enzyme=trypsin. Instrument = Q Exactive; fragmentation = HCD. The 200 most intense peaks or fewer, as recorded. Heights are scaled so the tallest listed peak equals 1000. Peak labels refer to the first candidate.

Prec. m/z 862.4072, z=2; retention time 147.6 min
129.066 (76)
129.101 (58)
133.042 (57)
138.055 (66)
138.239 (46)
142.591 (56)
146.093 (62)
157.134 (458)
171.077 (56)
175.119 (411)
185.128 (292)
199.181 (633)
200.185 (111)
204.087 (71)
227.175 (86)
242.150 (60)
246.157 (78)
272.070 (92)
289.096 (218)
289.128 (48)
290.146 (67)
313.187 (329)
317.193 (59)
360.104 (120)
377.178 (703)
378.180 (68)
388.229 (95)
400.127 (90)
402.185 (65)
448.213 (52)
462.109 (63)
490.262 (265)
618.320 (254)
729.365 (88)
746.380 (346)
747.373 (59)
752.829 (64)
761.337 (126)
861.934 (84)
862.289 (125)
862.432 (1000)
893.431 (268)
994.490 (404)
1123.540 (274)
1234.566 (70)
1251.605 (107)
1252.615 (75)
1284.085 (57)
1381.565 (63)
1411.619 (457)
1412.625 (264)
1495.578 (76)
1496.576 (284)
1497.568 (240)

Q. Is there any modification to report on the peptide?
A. Yes; carbamidomethylation on C4.

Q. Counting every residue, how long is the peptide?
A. A total of 14 residues.

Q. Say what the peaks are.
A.
m/z 175.119: y(1) +R
m/z 290.146: y(2) +D
m/z 377.178: y(3) +S
m/z 490.262: y(4) +L
m/z 618.320: y(5) +Q
m/z 746.380: y(6) +Q
m/z 994.490: y(8) +TF
m/z 1123.540: y(9) +E
m/z 1251.605: y(10) +Q
m/z 1411.619: y(11) +C(+57.02)
m/z 185.128: b(2) +AL
m/z 313.187: b(3) +Q
m/z 761.337: y(12)-H2O^2
m/z 157.134: a(2)
m/z 242.150: internal-LQ
m/z 289.096: internal-QC(+57.02)
m/z 133.042: imm. C(cam)
m/z 378.180: y(3) 13C
m/z 1252.615: y(10) 13C
m/z 1412.625: y(11) 13C

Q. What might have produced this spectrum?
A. ALQC(+57.02)QETFQQLSDR
Chance of being right: 99%

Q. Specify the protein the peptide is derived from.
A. Small ribosomal subunit protein uS5m (TRIADDRAFT_59764, B3S6D2, Trichoplax adhaerens), residues 299 to 312.

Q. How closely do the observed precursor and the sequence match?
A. Against the calculated m/z of 862.4070, the error is +0.2 ppm.